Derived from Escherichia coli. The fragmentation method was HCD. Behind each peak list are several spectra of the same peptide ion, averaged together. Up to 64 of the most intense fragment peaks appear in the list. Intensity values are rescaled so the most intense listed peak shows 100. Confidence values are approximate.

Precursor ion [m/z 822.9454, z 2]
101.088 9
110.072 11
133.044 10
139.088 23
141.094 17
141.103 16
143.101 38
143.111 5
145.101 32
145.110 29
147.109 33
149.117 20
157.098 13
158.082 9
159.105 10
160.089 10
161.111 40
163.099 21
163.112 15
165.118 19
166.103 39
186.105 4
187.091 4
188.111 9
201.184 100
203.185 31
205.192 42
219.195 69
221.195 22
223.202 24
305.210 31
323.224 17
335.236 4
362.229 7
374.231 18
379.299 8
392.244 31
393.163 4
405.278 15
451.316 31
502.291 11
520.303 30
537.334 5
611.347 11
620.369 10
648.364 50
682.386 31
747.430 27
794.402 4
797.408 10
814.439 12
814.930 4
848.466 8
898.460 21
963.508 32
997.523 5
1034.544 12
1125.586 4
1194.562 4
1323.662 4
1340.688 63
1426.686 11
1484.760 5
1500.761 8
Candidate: [+304.2054]-SQQVTDAC[+57.0215]K[+304.2054]
Probability correct: 99%
PTMs: an iTRAQ 8-plex tag on the N-terminus, carbamidomethylation on C8 and an iTRAQ 8-plex tag on K9 | Calculated mass: 1643.8762 Da | Protein: Fumarate hydratase class I, aerobic (fumA, P0AC33) | Position in protein: 467-475 | Residues the ladder does not order: none
Fragment annotation: 451.316 = y1 +K[+304.2054], 611.347 = y2 +C[+57.0215], 682.386 = y3 +A, 797.408 = y4 +D, 898.460 = y5 +T, 997.523 = y6 +V, 1125.586 = y7 +Q, 392.244 = b1 +[+304.2054]-S, 520.303 = b2 +Q, 648.364 = b3 +Q, 747.430 = b4 +V, 848.466 = b5 +T, 963.508 = b6 +D, 1034.544 = b7 +A, 1194.562 = b8 +C[+57.0215], 502.291 = b2-H2O, 620.369 = a3, 814.439 = precursor-NH3++, 133.044 = immonium C(cam), 305.210 = cleaved tag, 814.930 = precursor-NH3++ M+1